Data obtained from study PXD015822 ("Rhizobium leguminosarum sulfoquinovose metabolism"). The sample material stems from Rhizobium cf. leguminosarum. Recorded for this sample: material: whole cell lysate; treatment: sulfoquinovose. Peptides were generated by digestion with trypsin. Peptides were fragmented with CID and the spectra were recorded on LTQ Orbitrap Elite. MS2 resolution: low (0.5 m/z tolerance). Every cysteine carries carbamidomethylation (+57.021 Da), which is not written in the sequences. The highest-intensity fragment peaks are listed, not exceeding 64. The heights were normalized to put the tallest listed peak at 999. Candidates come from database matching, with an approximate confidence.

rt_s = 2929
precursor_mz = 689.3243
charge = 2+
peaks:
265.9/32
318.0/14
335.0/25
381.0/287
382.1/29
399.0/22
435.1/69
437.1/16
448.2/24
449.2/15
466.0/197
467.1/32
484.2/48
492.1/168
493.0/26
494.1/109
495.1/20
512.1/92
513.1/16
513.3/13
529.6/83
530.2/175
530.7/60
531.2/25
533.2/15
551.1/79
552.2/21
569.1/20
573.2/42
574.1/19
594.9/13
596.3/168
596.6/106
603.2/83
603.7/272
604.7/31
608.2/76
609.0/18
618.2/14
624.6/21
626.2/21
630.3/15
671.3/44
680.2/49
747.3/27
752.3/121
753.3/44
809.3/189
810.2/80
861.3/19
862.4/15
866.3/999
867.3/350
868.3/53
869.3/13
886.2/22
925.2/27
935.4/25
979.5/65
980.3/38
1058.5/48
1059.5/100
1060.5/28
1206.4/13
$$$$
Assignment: EGPDIGGPYGPYR
Match confidence: 0.99
Molecular formula: C62H88N16O20 | Precursor error: -1.5 ppm | Bond coverage: 7 of 12 | Neutral mass: 1376.634 Da
Peak annotations: 866.3 -> y8+, 867.3 -> y8+ iso1, 381.0 -> b4-H2O+, 809.3 -> y7+, 596.3 -> y11++, 492.1 -> y4+, 752.3 -> y6+, 494.1 -> b5-H2O+, 512.1 -> b5+, 810.2 -> y7+ iso1, 551.1 -> b6-H2O+, 608.2 -> b7-H2O+, 435.1 -> y3+, 979.5 -> y9+, 680.2 -> p-H2O++, 484.2 -> a5+, 753.3 -> y6+ iso1, 980.3 -> y9+ iso1, 265.9 -> b3-H2O+, 382.1 -> b4-H2O+ iso1, 925.2 -> b10-H2O+, 493.0 -> y4+ iso1, 399.0 -> b4+, 886.2 -> b9+, 552.2 -> b6-H2O+ iso1, 626.2 -> b7+, 495.1 -> b5-H2O+ iso1, 609.0 -> b7-H2O+ iso1, 513.1 -> b5+ iso1